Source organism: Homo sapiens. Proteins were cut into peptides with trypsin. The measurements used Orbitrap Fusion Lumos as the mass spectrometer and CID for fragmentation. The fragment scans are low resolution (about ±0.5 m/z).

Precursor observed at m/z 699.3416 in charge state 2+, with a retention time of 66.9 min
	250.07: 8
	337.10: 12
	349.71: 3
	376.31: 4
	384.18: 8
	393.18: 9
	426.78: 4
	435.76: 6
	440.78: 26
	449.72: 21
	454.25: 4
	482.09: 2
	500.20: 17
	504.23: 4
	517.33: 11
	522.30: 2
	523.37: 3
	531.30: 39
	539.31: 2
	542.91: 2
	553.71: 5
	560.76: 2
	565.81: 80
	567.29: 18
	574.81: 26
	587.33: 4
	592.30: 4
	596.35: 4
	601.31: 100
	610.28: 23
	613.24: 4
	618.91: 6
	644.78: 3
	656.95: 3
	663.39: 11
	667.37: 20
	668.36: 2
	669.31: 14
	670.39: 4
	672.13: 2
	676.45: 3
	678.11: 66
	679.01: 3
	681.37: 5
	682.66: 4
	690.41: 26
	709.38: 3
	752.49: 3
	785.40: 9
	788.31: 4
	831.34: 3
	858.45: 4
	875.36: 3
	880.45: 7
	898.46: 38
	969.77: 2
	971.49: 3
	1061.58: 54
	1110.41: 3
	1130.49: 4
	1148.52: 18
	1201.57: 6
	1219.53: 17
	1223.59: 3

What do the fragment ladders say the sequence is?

Precursor record: m/z 699.3416 | charge 2+ | neutral mass 1396.669 Da.

y-ion series, C-terminus onward, starting at 19.018 (water plus a proton):
y2 250.07: +231.05 = a gap that may be A + C(+57.02) (this step gives no order)
y3 337.10: +87.03 = S
y4 500.20: +163.10 = Y
y5 613.24: +113.04 = L/I
y7 831.34: +218.10 = a gap that may be A + F, or A + M(+15.99), or M + S (this step gives no order)
Going from the last y ion to the whole peptide (MH+): 566.34 = an unassigned stretch

For the b series, read from the N-terminus and start from a proton (1.007):
b2 454.25: +453.24 = a gap that may be H + S, after taking off the terminal +229.16 (this step gives no order)
b3 567.29: +113.04 = L/I
b5 785.40: +218.11 = a gap that may be A + F, or A + M(+15.99), or M + S (this step gives no order)
b6 898.46: +113.06 = L/I
b7 1061.58: +163.12 = Y
b8 1148.52: +86.94 = S
b9 1219.53: +71.01 = A
Beyond the last b ion, up to the whole peptide (MH+, less water): 160.14 = C(+57.02)

The steps fix [453.24]L[218.11]LYSAC[Carbamidomethyl], where a mass stands for residues that they leave open. L = Leu or Ile.

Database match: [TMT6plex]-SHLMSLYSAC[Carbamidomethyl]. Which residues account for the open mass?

Gap 453.24 -> [TMT6plex]-SH (453.254)
Gap 218.11 -> MS (218.073)
The peptide's calculated mass is 1396.668 Da.

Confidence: firm, 99%
Fragment annotation: y2 (250.07); y3 (337.10); b5-18(2+) (384.18); b5(2+) (393.18); b6-18(2+) (440.78); b6(2+) (449.72); b2 (454.25); y4-18 (482.09); y4 (500.20); b7(2+) (531.30); a3 (539.31); b8-18(2+) (565.81); b3 (567.29); b8(2+) (574.81); b9-18(2+) (601.31); b9(2+) (610.28); y5 (613.24); p-18(2+) (690.41); b5 (785.40); y7 (831.34); b6-18 (880.45); b6 (898.46); b7 (1061.58); b8-18 (1130.49); b8 (1148.52); b9-18 (1201.57); b9 (1219.53)